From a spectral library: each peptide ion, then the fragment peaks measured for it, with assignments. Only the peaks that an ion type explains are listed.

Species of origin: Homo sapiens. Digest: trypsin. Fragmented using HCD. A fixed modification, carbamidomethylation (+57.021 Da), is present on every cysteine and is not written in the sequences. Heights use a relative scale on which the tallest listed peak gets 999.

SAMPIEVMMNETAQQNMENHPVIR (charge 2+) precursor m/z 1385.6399
<peaks>
pic 484.323 / 999 [y4]
pic 1377.127 / 385 [p-NH3²⁺]
pic 1537.744 / 371 [y13]
pic 2042.938 / 303 [y17]
pic 340.186 / 293 [PIE internal]
pic 1365.661 / 286 [y11]
pic 1780.838 / 285 [y15]
pic 1387.617 / 251 [b13-H2O]
pic 735.423 / 220 [y6]
pic 621.378 / 218 [y5]
pic 1911.852 / 214 [y16]
pic 1666.785 / 213 [y14]
pic 1237.603 / 211 [y10]
pic 439.254 / 199 [PIEV internal]
pic 1109.540 / 188 [y9]
pic 864.463 / 186 [y7]
pic 728.360 / 172 [b7]
pic 1436.702 / 164 [y12]
pic 387.169 / 151 [b4]
pic 2141.984 / 144 [y18]
pic 629.294 / 128 [b6]
pic 859.406 / 116 [b8]
pic 710.349 / 112 [b7-H2O]
pic 570.295 / 100 [PIEVM internal]
pic 1306.600 / 64 [y22²⁺]
pic 1348.632 / 56 [y11-NH3]
pic 701.329 / 53 [PIEVMM internal]
pic 1021.967 / 53 [y17²⁺]
pic 995.503 / 52 [y8]
pic 1220.582 / 50 [y10-NH3]
pic 611.287 / 47 [b6-H2O]
pic 1135.998 / 44 [y19²⁺]
pic 841.393 / 43 [b8-H2O]
pic 288.202 / 41 [y2]
pic 1298.582 / 40 [b23²⁺]
pic 500.252 / 33 [b5]
pic 482.243 / 31 [b5-H2O]
pic 211.143 / 30 [PI internal]
</peaks>
P(correct): 99%

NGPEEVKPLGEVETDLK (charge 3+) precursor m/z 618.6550
<peaks>
pic 129.102 / 999 [y1-H2O]
pic 260.196 / 820 [y2]
pic 1100.581 / 698 [y10]
pic 561.633 / 421 [y15³⁺]
pic 147.112 / 410 [y1]
pic 890.444 / 367 [y8]
pic 614.843 / 289 [y11²⁺]
pic 605.312 / 267 [y5]
pic 704.376 / 231 [y6]
pic 130.086 / 211 [y1-NH3]
pic 793.414 / 198 [y14²⁺]
pic 841.942 / 193 [y15²⁺]
pic 784.911 / 180 [y14-NH3²⁺]
pic 550.794 / 178 [y10²⁺]
pic 476.269 / 165 [y4]
pic 356.145 / 146 [PEE internal]
pic 728.898 / 138 [y13²⁺]
pic 784.410 / 135 [y14-H2O²⁺]
pic 252.098 / 126 [b3-NH3]
pic 720.386 / 113 [y13-NH3²⁺]
pic 144.076 / 107 [a2]
</peaks>
P(correct): 99%

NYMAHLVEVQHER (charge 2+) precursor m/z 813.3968
<peaks>
pic 896.454 / 999 [y7]
pic 1009.536 / 761 [y8]
pic 797.390 / 485 [y6]
pic 278.113 / 464 [b2]
pic 1146.602 / 446 [y9]
pic 250.117 / 391 [a2]
pic 409.152 / 368 [b3]
pic 1217.635 / 317 [y10]
pic 617.247 / 313 [b5]
pic 804.880 / 295 [p-NH3²⁺]
pic 730.339 / 247 [b6]
pic 668.349 / 232 [y5]
pic 573.803 / 231 [y9²⁺]
pic 589.252 / 220 [a5]
pic 175.119 / 194 [y1]
pic 480.191 / 184 [b4]
pic 674.842 / 181 [y11²⁺]
pic 609.317 / 180 [y10²⁺]
pic 441.220 / 140 [y3]
pic 829.400 / 75 [b7]
pic 569.271 / 72 [y4]
pic 136.075 / 69 [imm(Y)]
pic 958.438 / 66 [b8]
pic 804.385 / 65 [p-H2O²⁺]
pic 223.155 / 63 [HL-CO internal]
pic 251.150 / 62 [HL internal]
pic 340.141 / 62 [MAH internal]
pic 702.340 / 62 [a6]
pic 1348.688 / 61 [y11]
pic 600.230 / 46 [b5-NH3]
pic 322.186 / 45 [AHL internal]
pic 992.517 / 45 [y8-NH3]
pic 295.108 / 45 [YM internal]
pic 756.379 / 42 [y12²⁺]
</peaks>
P(correct): 99%

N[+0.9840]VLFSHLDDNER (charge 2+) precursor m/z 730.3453
<peaks>
pic 187.109 / 999 [a2]
pic 215.103 / 971 [b2]
pic 648.263 / 804 [y5]
pic 418.205 / 754 [y3]
pic 761.346 / 751 [y6]
pic 985.441 / 679 [y8]
pic 175.120 / 574 [y1]
pic 110.072 / 358 [imm(H)]
pic 898.408 / 309 [y7]
pic 328.189 / 300 [b3]
pic 120.082 / 255 [imm(F)]
pic 1132.519 / 224 [y9]
pic 225.100 / 158 [SH internal]
pic 213.161 / 147 [VL internal]
</peaks>
P(correct): 99%

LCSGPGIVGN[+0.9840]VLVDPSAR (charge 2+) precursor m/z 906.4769
<peaks>
pic 430.244 / 999 [y4]
pic 1028.544 / 416 [y10]
pic 1127.614 / 344 [y11]
pic 133.044 / 162 [imm(C(cam))]
pic 274.124 / 150 [b2]
pic 545.271 / 149 [y5]
pic 757.424 / 136 [y7]
pic 856.500 / 111 [y8]
pic 175.120 / 110 [y1]
pic 685.336 / 99 [b7]
pic 644.335 / 97 [y6]
pic 697.889 / 80 [y14²⁺]
pic 572.254 / 76 [b6]
pic 667.334 / 58 [b7-H2O]
pic 299.139 / 43 [SGPG internal]
pic 413.218 / 40 [y4-NH3]
pic 971.519 / 39 [y9]
</peaks>
P(correct): 99%